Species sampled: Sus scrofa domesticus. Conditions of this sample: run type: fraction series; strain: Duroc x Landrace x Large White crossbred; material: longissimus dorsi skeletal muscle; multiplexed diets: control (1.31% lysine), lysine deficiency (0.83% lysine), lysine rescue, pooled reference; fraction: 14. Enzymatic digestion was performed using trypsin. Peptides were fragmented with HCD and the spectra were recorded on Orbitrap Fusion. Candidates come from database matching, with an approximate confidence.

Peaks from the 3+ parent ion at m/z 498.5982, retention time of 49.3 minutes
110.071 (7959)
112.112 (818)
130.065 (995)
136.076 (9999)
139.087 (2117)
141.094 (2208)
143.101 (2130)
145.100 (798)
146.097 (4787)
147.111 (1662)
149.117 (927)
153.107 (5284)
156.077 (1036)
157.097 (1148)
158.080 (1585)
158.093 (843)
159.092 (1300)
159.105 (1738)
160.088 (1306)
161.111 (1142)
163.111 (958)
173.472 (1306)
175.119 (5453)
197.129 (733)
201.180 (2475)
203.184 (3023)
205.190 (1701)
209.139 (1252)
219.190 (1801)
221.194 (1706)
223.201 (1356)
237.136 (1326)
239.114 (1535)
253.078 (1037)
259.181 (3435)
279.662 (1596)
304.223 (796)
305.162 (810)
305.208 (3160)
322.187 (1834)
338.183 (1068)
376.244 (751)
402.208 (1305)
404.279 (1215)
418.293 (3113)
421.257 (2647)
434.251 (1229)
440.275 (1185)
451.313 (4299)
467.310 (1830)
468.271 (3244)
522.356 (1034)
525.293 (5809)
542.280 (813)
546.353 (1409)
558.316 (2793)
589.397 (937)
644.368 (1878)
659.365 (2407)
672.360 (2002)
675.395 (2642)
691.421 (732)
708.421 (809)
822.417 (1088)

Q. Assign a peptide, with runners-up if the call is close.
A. [iTRAQ8plex]-YGFYTHVFR
How sure: 0.99
Lower-ranked matches: n/a

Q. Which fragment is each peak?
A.
ion	m/z
y1	175.119
y2	322.187
y3	421.257
y4	558.316
y4++	279.662
y5	659.365
y6	822.417
b1	468.271
b2	525.293
b3	672.360
y1-NH3	158.093
y2-NH3	305.162
a1	440.275
a3	644.368
internal-THV	338.183
H immonium	110.071
Y immonium	136.076

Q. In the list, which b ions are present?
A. b1, b2 and b3.